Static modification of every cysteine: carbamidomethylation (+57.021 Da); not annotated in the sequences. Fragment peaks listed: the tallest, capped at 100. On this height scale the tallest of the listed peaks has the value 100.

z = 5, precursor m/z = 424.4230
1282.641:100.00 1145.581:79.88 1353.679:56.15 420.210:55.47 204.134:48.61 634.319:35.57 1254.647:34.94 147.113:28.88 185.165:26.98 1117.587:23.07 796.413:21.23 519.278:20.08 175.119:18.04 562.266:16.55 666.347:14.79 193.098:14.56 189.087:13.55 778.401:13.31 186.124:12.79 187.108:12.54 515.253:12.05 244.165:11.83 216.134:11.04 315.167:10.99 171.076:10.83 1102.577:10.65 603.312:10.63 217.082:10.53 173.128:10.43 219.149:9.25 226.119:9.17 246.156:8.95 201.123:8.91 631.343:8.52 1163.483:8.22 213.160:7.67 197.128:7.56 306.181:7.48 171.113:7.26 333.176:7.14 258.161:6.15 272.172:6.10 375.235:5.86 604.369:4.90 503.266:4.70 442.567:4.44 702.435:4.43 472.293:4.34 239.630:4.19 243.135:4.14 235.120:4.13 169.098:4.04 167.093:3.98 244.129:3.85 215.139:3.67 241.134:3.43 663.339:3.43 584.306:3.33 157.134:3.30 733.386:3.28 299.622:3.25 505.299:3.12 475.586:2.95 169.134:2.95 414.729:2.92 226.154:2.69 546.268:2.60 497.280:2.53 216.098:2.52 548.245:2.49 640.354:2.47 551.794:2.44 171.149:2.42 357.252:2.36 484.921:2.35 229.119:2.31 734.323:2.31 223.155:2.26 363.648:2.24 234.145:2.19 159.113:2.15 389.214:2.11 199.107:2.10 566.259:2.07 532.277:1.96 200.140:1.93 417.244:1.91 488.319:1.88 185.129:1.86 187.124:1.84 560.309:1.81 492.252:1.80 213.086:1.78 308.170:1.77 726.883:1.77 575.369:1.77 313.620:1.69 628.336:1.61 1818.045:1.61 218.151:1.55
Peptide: DRPHEGTRPVHAVFVSEGK
How sure: 0.99
Bonds covered: 9 of 18 | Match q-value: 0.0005 | Protein: Coronin-1A (Coro1a, O89053) | Species: Mus musculus | Observed mass: 2117.079 Da | Order not shown by the fragments: D1-V10
Annotated peaks:
147.11: y1
167.09: y3 2+
169.13: int. PV-CO
171.11: int. AV
186.12: y2-H2O
187.11: y2-NH3
189.09: int. SE-CO
197.13: int. PV
204.13: y2
217.08: int. SE
235.12: int. PH
308.17: int. VHA
315.17: y3-H2O
333.18: y3
420.21: y4
484.92: b13 3+
519.28: y5
666.35: y6
726.88: b13 2+
1117.59: a10
1145.58: b10
1254.65: a11
1282.64: b11
1353.68: b12

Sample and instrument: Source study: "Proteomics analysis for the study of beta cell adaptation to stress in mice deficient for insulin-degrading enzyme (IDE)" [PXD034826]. Taxonomy: Mus musculus. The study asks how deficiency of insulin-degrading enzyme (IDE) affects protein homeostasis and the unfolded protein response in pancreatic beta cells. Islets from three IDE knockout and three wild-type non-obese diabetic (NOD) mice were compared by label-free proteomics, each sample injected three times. Experimental condition: strain: NOD; material: pancreatic islets. Cleavage enzyme: trypsin. Data were collected on timsTOF. Peaks come from MaxQuant's processed lists, in which most multiply charged fragments are given as 1+.